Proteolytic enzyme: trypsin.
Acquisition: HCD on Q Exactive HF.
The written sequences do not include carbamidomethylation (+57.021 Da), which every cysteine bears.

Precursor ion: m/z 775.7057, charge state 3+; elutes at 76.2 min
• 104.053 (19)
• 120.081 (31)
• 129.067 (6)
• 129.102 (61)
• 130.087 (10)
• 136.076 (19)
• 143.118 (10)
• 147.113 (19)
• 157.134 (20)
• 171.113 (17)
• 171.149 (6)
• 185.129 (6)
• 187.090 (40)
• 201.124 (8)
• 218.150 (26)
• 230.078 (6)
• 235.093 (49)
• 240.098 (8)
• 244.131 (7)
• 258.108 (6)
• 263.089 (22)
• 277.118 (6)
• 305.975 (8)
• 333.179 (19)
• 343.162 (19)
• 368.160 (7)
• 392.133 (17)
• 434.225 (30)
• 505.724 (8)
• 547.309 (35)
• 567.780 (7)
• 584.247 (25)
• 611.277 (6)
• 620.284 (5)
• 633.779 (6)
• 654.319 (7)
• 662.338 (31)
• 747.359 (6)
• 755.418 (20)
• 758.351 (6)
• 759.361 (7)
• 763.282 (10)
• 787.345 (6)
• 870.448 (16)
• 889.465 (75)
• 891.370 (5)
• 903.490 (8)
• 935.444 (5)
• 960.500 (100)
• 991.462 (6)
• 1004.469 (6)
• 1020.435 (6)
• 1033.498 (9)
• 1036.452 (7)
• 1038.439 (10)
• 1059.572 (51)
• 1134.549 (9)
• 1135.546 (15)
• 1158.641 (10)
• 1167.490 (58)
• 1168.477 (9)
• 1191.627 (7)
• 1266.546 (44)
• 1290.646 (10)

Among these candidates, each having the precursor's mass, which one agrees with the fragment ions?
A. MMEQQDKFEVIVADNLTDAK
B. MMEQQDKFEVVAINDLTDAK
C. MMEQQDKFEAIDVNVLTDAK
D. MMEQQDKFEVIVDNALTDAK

Answer: B
Matched b and y ion counts: 16 for A, 19 for B, 13 for C and 16 for D.

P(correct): 0.99
Peak labels: 147.113 y1, 218.150 y2, 333.179 y3, 434.225 y4, 547.309 y5, 662.338 y6, 889.465 y8, 960.500 y9, 1059.572 y10, 1158.641 y11, 263.089 b2, 392.133 b3, 763.282 b6, 891.370 b7, 1038.439 b8, 1167.490 b9, 584.247 b9++, 1266.546 b10, 633.779 b10++, 129.102 y1-H2O, 130.087 y1-NH3, 201.124 y2-NH3, 759.361 y7-NH3, 1020.435 b8-H2O, 235.093 a2, 143.118 internal VA-CO, 157.134 internal AI-CO, 171.113 internal VA, 185.129 internal AI, 230.078 internal ND, 240.098 internal EQ-H2O, 244.131 internal DK, 258.108 internal EQ, 277.118 internal FE, 343.162 internal IND, 104.053 imm(M), 120.081 imm(F)